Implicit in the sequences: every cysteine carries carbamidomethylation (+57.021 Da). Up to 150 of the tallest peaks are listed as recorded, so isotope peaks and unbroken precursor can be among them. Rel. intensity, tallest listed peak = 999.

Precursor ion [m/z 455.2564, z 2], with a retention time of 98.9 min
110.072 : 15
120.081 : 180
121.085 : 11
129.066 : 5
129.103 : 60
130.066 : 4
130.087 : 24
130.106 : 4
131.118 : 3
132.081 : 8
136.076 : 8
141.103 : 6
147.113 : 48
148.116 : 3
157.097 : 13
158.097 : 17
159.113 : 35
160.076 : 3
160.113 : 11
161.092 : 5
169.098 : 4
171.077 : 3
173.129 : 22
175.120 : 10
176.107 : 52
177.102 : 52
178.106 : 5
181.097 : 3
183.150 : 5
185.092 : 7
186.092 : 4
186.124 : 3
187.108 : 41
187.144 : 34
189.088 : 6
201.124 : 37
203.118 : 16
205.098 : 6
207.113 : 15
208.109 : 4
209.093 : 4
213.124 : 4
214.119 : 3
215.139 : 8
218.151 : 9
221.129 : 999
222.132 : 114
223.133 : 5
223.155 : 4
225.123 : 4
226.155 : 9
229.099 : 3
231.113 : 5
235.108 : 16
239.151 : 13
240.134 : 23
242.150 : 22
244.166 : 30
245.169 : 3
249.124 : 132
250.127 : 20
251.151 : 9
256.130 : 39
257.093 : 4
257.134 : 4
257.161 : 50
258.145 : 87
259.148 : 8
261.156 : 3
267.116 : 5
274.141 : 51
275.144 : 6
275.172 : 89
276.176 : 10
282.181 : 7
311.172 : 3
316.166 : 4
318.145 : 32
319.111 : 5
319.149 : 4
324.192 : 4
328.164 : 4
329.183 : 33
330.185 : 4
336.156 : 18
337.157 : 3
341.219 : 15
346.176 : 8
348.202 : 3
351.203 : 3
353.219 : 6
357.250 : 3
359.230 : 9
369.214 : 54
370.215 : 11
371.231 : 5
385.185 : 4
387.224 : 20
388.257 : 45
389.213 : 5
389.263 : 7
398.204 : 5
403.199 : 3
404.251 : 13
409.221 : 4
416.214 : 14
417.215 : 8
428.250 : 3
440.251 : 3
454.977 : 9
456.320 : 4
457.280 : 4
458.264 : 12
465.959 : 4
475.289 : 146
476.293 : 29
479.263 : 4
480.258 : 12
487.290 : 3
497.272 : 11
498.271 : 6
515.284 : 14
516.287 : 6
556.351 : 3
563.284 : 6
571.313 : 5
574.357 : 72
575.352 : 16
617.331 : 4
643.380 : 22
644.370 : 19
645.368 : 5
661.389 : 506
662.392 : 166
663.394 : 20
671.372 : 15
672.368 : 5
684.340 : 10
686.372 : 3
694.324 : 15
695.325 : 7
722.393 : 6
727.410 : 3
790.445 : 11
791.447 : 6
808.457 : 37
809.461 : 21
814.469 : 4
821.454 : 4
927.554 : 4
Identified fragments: 147.113 y1 +K; 275.172 y2 +Q; 388.257 y3 +L; 475.289 y4 +S; 574.357 y5 +V; 661.389 y6 +S; 808.457 y7 +F; 249.124 b2 +TF; 336.156 b3 +S; 129.103 y1-H2O; 130.087 y1-NH3; 257.161 y2-H2O; 258.145 y2-NH3; 371.231 y3-NH3; 457.280 y4-H2O; 458.264 y4-NH3; 556.351 y5-H2O; 643.380 y6-H2O; 790.445 y7-H2O; 231.113 b2-H2O; 318.145 b3-H2O; 617.331 b6-H2O; 221.129 a2; 159.113 int(SV-CO); 169.098 int(SV-H2O); 173.129 int(SL-CO); 187.108 int(SV); 201.124 int(SL); 207.113 int(FS-CO); 235.108 int(FS); 242.150 int(LQ); 256.130 int(SVS-H2O); 274.141 int(SVS); 311.172 int(SLQ-H2O); 329.183 int(SLQ); 387.224 int(SVSL); 428.250 int(VSLQ); 120.081 Imm-F; 121.085 Imm-F isotope; 130.106 y1-H2O isotope; 148.116 y1 isotope; 222.132 a2 isotope; 223.133 a2 2nd isotope; 250.127 b2 isotope; 257.134 int(SVS-H2O) isotope; 259.148 y2-NH3 isotope; 275.144 int(SVS) isotope; 276.176 y2 isotope; 319.149 b3-H2O isotope; 330.185 int(SLQ) isotope; 337.157 b3 isotope; 389.263 y3 isotope; 476.293 y4 isotope; 662.392 y6 isotope; 663.394 y6 2nd isotope; 809.461 y7 isotope
ID: TFSVSLQK
Confidence in the match: firm, 99%
Lower-ranked matches: -
Calculated monoisotopic mass: 908.4967 Da
Mass error: +1.7 ppm
Share of listed intensity explained: 80%
Backbone bonds with an ion: 7 of 7
Precursor neutral mass: 908.498 Da
Residues the ladder does not order: none
Another precursor seems to contribute: SPLHIKDDVLPK (3+), giving 185.092 b2; 244.166 y2; 357.250 y3; 456.320 y4; 686.372 y6; 791.447 b7; 814.469 y7; 927.554 y8

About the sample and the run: The sample was sourced from Homo sapiens. The sample: strain: HEK293T; material: cells; method: Q Exactive, data-dependent MS/MS. Proteins were proteolysed with trypsin. The method of fragmentation was HCD.